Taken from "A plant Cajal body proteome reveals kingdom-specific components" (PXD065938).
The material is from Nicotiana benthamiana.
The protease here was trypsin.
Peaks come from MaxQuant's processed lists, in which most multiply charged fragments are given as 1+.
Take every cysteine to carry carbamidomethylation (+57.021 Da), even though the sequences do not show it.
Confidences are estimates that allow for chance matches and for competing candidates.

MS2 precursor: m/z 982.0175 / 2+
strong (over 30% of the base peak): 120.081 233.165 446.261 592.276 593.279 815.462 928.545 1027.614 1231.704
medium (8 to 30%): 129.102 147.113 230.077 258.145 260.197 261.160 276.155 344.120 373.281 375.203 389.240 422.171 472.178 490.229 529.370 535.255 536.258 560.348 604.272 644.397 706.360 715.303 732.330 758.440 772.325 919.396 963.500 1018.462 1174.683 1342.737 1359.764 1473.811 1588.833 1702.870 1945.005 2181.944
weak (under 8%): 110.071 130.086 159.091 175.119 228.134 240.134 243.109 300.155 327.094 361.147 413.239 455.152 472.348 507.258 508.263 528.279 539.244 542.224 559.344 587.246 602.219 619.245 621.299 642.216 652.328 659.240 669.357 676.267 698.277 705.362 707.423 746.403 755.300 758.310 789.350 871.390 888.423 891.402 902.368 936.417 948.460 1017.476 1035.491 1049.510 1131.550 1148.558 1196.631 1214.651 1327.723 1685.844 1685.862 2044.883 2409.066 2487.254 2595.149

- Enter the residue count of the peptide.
  18 residues.

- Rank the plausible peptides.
  FINDNQGFVLGNDGVLLK
Confidence: very high, 99%
Close rivals: none

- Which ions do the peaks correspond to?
  1231.704: y(12)
815.462: y(8)
928.545: y(9)
1027.614: y(10)
233.165: a(2)
120.081: imm F
529.370: y(5)
1174.683: y(11)
373.281: y(3)
261.160: b(2)
147.113: y(1)
1359.764: y(13)
1473.811: y(14)
260.197: y(2)
1342.737: y(13)-NH3
772.325: b(7)-NH3
1702.870: y(16)
1588.833: y(15)
715.303: b(6)-NH3
732.330: b(6)
490.229: b(4)
375.203: b(3)
129.102: y(1)-H2O
919.396: b(8)-NH3
644.397: y(6)
344.120: int NDN
230.077: int ND
758.440: y(7)
1018.462: b(9)-NH3
604.272: b(5)
472.178: int NDNQ
130.086: y(1)-NH3
587.246: b(5)-NH3
789.350: b(7)
1035.491: b(9)
936.417: b(8)
1131.550: b(10)-NH3
228.134: int IN
243.109: int NQ
1017.476: b(9)-H2O
472.348: y(4)

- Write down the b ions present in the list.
  b2, b3, b4, b5, b6, b7, b8 and b9.

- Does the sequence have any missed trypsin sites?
  None present.